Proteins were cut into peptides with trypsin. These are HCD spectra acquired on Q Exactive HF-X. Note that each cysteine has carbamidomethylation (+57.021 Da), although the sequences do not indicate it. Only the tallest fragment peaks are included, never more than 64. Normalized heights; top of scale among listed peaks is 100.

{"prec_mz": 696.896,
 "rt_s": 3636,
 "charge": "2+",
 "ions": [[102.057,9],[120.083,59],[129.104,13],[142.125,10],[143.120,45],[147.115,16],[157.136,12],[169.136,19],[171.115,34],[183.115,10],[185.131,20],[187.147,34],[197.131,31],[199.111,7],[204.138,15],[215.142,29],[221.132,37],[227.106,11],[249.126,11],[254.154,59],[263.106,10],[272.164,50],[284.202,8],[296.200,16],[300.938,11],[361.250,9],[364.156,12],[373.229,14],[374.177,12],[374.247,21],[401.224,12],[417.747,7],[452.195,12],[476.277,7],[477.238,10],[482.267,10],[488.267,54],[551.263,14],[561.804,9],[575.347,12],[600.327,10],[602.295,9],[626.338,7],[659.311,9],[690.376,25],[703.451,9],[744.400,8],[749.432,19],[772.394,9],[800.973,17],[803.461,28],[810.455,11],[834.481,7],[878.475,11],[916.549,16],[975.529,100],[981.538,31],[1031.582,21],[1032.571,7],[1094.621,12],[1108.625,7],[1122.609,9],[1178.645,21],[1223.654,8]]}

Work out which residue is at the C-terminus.
Lysine, i.e. K.

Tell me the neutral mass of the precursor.
1391.777 Da, obtained as 2 × (m/z − 1.00728).

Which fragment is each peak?
y1 +K (147.115), y3 +TI (361.250), y4 +D (476.277), y5 +V (575.347), y6 +D (690.376), y7 +I (803.461), y8 +L (916.549), y9 +D (1031.582), y10 +F (1178.645), b2 +LT (215.142), b4 +FD (477.238), y1-H2O (129.104), b2-H2O (197.131), a2 (187.147), TFD internal (364.156), F immonium (120.083)

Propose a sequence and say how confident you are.
1) LTFDLIDVDTIK [99%]

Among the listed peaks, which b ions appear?
b2 and b4.

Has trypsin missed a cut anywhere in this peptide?
None were missed.